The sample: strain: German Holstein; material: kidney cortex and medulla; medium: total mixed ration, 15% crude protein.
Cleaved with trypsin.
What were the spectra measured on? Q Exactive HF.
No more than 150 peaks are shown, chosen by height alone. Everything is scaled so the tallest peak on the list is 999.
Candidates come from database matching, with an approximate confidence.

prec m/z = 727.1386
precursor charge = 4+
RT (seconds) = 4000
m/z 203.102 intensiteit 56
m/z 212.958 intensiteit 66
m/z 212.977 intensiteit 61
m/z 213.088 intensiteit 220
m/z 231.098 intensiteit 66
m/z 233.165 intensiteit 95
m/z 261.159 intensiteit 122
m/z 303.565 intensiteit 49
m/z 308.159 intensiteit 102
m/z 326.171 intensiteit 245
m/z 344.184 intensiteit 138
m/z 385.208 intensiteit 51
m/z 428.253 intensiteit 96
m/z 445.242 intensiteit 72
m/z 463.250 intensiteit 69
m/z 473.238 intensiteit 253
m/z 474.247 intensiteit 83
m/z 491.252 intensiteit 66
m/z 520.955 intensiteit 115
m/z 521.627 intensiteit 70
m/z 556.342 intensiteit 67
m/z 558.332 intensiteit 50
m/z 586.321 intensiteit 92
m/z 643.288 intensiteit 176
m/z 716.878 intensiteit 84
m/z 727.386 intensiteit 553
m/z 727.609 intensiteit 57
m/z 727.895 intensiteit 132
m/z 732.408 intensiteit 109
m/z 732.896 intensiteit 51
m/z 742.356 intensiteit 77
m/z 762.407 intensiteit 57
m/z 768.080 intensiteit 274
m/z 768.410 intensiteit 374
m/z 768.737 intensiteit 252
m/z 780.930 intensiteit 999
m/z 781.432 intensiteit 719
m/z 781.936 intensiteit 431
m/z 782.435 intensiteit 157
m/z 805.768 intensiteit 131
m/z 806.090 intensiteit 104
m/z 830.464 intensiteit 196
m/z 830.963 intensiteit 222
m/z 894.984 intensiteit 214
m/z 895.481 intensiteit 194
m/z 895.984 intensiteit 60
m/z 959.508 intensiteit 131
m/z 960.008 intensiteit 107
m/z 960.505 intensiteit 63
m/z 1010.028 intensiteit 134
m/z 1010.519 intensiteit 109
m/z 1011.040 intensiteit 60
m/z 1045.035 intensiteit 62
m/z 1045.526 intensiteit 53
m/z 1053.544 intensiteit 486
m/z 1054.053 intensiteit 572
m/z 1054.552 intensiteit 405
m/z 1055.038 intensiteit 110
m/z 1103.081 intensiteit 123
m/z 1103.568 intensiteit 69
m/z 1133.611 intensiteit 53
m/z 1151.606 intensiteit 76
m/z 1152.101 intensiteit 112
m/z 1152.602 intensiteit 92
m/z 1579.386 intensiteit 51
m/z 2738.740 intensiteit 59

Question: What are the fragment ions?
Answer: y4 428.25; y5 +K 556.34; y13 2+ 732.41; y14 2+ +P 780.93; y14 3+ 520.96; y15 2+ +V 830.46; y16 2+ +E 894.98; y17 2+ +E 959.51; y18 2+ +T 1010.03; y19 2+ +S 1053.54; y20 2+ +V 1103.08; y21 2+ +P 1151.61; y21 3+ 768.08; y22 3+ +L 805.77; b2 +ET 231.10; b3 +L 344.18; b4 +F 491.25; y19-NH3 2+ 1045.04; b2-H2O 213.09; b3-H2O 326.17; b4-H2O 473.24; b5-H2O 586.32; a2 203.10; internal-LF-CO 233.17; internal-LF 261.16; internal-PVST 385.21; y21 3+ 13C 768.41; y21 3+ 13C2 768.74; y14 2+ 13C 781.43; y14 2+ 13C2 781.94; y14 2+ 13C3 782.44; y15 2+ 13C 830.96; y16 2+ 13C 895.48; y16 2+ 13C2 895.98; y17 2+ 13C 960.01; y17 2+ 13C2 960.51; y19 2+ 13C 1054.05; y19 2+ 13C2 1054.55; y21 2+ 13C 1152.10; y21 2+ 13C2 1152.60

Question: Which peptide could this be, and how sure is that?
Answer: ETLFLPVSTEEVPPRPPSFPEKPSPK
Certainty: 99%
Other contenders: -